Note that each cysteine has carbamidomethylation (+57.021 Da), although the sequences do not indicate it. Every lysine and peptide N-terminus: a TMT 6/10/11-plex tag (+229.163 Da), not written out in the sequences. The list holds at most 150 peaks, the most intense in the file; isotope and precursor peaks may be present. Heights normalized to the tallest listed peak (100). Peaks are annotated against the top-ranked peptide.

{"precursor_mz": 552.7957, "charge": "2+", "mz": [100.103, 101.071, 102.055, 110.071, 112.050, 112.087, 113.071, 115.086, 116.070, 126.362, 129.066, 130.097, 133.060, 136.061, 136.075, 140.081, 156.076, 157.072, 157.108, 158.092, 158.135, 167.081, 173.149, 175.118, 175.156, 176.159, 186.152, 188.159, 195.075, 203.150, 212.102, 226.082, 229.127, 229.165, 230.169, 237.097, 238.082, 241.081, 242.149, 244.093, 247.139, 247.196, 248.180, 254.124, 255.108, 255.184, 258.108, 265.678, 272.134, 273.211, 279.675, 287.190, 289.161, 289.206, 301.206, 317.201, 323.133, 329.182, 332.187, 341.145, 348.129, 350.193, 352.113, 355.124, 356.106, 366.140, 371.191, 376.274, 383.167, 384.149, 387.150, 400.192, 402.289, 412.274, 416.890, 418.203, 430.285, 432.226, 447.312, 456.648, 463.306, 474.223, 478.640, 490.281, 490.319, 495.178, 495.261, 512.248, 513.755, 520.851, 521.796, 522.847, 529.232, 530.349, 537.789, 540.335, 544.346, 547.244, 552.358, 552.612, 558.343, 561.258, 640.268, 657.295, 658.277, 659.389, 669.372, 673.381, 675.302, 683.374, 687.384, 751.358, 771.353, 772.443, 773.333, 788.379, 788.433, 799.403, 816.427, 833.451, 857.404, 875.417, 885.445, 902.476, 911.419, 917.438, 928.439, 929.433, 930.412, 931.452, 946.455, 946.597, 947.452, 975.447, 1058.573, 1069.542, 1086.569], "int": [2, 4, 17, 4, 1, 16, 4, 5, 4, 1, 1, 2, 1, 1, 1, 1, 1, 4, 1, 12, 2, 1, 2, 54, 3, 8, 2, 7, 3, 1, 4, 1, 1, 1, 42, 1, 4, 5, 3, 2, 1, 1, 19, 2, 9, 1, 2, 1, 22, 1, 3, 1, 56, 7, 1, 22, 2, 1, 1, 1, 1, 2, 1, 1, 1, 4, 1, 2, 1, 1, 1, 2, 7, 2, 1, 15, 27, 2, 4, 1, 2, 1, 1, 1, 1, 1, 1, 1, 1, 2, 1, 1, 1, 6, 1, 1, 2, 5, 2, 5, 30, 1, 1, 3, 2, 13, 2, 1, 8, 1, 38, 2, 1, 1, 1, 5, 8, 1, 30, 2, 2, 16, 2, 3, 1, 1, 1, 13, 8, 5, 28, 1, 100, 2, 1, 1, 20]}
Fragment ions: 175.118: y1, 289.161: y2, 418.203: y3, 547.244: y4, 675.302: y5, 788.379: y6, 317.201: b1, 430.285: b2, 558.343: b3, 687.384: b4, 816.427: b5, 157.108: y1-H2O, 158.092: y1-NH3, 272.134: y2-NH3, 400.192: y3-H2O, 529.232: y4-H2O, 657.295: y5-H2O, 658.277: y5-NH3, 771.353: y6-NH3, 412.274: b2-H2O, 540.335: b3-H2O, 669.372: b4-H2O, 799.403: b5-NH3, 289.206: a1, 402.289: a2, 530.349: a3, 659.389: a4, 788.433: a5, 226.082: int. EN-H2O, 242.149: int. LQ, 244.093: int. EN, 258.108: int. QE, 371.191: int. LQE, 387.150: int. QEE, 101.071: imm(Q), 102.055: imm(E), 112.087: imm(R-NH3), 230.169: intact tag
Top candidate: SLQEENR 99%
Theoretical neutral mass: 1103.5774 Da
Precursor mass error: -0.5 ppm
Share of listed intensity explained: 55%
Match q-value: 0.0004
Source protein: Coiled-coil domain-containing protein 6 (NEMVEDRAFT_v1g173973, A7SSV3)
Taxon: Nematostella vectensis

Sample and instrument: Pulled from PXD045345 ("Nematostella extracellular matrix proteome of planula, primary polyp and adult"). Material from Nematostella vectensis was analysed. The sample: material: decellularized mesoglea (extracellular matrix). The peptides result from digestion with trypsin. Measured on Q Exactive.